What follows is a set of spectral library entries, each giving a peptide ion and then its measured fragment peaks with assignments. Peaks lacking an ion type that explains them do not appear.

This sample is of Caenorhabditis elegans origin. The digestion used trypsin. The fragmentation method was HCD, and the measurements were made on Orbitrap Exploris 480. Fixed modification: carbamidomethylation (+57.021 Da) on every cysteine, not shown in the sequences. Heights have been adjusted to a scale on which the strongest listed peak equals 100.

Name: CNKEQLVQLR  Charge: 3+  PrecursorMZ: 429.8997
416.2591|100.0 [y3+]  515.3275|87.5 [y4+]  175.1178|58.1 [y1+]  628.4147|27.3 [y5+]  660.2735|24.7 [b5+]  288.2014|23.5 [y2+]  133.0426|22.7 [a1+]  399.2309|19.7 [y3-NH3+]  514.2067|17.0 [b4-H2O+]  643.2509|15.2 [b5-NH3+]
330.6401|10.2 [b5++]  158.0912|8.8 [y1-NH3+]  756.3278|7.7 [b6-NH3+]
Confidence in the match: 99%

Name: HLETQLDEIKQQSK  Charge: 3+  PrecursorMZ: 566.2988
251.1486|100.0 [b2+]  129.1017|91.5 [y1-H2O+]  618.3548|80.7 [y5+]  609.2974|77.4 [b5+]  223.1540|76.6 [a2+]  975.4964|57.9 [y8+]  966.4439|52.8 [b8+]  837.4020|49.0 [b7+]  560.6284|47.3 [p-NH3+++]  490.2636|47.2 [y4+]
724.3693|40.6 [y12++ iso1]  147.1118|39.6 [y1+]  659.3541|37.7 [y11++]  722.3729|36.1 [b6+]  723.8717|36.1 [y12++]  731.4355|32.9 [y6+]  860.4750|32.3 [y7+]  234.1431|32.2 [y2+]  780.4141|27.7 [y13++]  130.0852|27.1 [y1-NH3+]
481.2411|25.3 [b4+]  473.2336|24.9 [y4-NH3+]  421.7371|24.2 [y7-H2O++]  229.1171|23.9 [int. LD]  366.2216|23.5 [y6++]  472.2470|22.4 [y4-H2O+]  591.2916|19.9 [b5-H2O+]  463.2289|19.7 [b4-H2O+]  488.2543|19.5 [y8++]  362.1830|19.2 [b3-H2O+]
1089.5850|19.0 [y9+ iso1]  380.1906|18.0 [b3+]  1079.5176|17.6 [b9+]  715.3638|16.6 [y12-NH3++]  430.7414|16.5 [y7++]  305.1508|16.3 [b5++]  1088.5801|15.4 [y9+]
Confidence in the match: 99%

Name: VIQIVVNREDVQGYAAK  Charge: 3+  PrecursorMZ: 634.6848
185.1640|100.0 [a2+]  724.8763|55.6 [y13++]  845.4404|53.9 [y15++]  781.4160|52.7 [y14++]  213.1595|39.3 [b2+]  675.3439|30.1 [y12++]  129.1013|28.9 [y1-H2O+]  147.1125|28.8 [y1+]  341.2188|25.4 [b3+]  242.1484|24.1 [int. IQ]
218.1491|20.4 [y2+]  136.0755|18.6 [Imm-Y]  836.9330|18.4 [y15-NH3++]  130.0858|16.7 [y1-NH3+]  214.1540|15.5 [int. IQ-CO]  625.8123|15.4 [y11++]  289.1868|14.2 [y3+]  509.2678|11.0 [y5+]
Confidence in the match: 99%

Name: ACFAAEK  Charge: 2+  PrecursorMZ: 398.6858
565.2961|100.0 [y5+]  129.1014|72.4 [y1-H2O+]  147.1118|42.7 [y1+]  418.2272|41.2 [y4+]  232.0738|41.0 [b2+]  347.1909|31.5 [y3+]  120.0800|26.3 [Imm-F]  204.0799|26.2 [a2+]  276.1535|23.0 [y2+]  725.3251|22.8 [y6+]
363.1678|18.9 [y6++]  130.0857|17.9 [y1-NH3+]  258.1440|15.6 [y2-H2O+]  290.1477|11.2 [int. FAA]  548.2720|7.4 [y5-NH3+]  133.0429|6.9 [Imm-C(cam)]  547.2839|6.0 [y5-H2O+]  379.1377|5.7 [b3+]
Confidence in the match: 99%

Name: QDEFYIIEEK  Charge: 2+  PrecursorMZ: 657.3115
120.0801|100.0 [Imm-F]  648.3105|62.6 [p-H2O++]  794.4261|49.4 [y6+]  631.3618|47.4 [y5+]  518.2792|44.4 [y4+]  387.1858|29.4 [y3-H2O+]  129.1013|29.4 [y1-H2O+]  276.1539|28.8 [y2+]  356.1049|28.2 [b3-NH3+]  503.1725|27.6 [b4-NH3+]
258.1437|24.7 [y2-H2O+]  147.1119|23.5 [y1+]  941.4955|22.5 [y7+]  227.0656|22.1 [b2-NH3+]  405.1957|21.3 [y3+]  136.0751|20.9 [Imm-Y]  778.3387|19.7 [b6-H2O+]  244.0907|18.6 [b2+]  665.2576|16.8 [b5-H2O+]  226.0817|16.7 [b2-H2O+]
130.0860|15.6 [y1-NH3+]  373.1315|15.5 [b3+]  1070.5281|14.9 [y8+]  1185.5586|11.8 [y9+]  277.1160|9.8 [int. EF]  891.4191|9.4 [b7-H2O+]  1020.4628|8.6 [b8-H2O+]  243.1328|8.3 [int. IE]  355.1227|7.7 [b3-H2O+]  277.1536|7.5 [int. YI]
392.1407|6.8 [int. DEF]  311.1349|6.7 [int. FY]  216.0981|6.5 [a2+]  502.1930|5.8 [b4-H2O+]  283.1418|5.4 [int. FY-CO]
Confidence in the match: 90%